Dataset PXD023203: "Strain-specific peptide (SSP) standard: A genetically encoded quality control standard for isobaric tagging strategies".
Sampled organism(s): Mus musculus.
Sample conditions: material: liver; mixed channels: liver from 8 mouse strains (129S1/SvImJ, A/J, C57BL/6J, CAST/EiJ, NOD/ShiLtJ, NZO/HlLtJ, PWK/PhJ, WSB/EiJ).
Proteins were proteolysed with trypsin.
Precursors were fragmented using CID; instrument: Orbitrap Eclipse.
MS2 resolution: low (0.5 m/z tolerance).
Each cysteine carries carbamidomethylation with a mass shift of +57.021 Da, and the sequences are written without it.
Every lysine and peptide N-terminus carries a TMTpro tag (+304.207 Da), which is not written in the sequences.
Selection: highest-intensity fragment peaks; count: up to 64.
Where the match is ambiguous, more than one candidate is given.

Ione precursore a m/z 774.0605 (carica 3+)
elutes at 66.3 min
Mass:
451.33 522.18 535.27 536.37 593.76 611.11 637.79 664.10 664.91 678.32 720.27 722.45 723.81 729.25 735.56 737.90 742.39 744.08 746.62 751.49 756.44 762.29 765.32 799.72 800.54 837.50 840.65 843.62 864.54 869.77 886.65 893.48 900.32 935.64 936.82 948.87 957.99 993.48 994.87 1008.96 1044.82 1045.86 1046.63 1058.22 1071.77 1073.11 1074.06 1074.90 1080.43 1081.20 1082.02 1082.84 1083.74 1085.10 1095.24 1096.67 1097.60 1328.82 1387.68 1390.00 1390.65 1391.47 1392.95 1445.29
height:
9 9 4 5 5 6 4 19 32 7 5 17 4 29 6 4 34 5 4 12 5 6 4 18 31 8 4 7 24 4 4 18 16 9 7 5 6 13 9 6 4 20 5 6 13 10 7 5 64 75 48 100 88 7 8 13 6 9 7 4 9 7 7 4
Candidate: TETVEEPLEEDEAAK and a sodium ion in place of a proton (+21.982 Da), position not fixed by the fragments [0.40]
Observed mass: 2319.160 Da
Assigned peaks:
b10^2: 742.39
y10^2: 729.25
b5 or b12^2: 864.54
y9^2: 664.10
y13^2: 893.48
b11^2: 799.72
y4: 722.45
b13^2: 900.32
b6: 993.48
y1: 451.33
b14^2: 935.64
y2: 522.18
y5: 837.50
b4: 735.56
y14^2: 957.99
b2: 535.27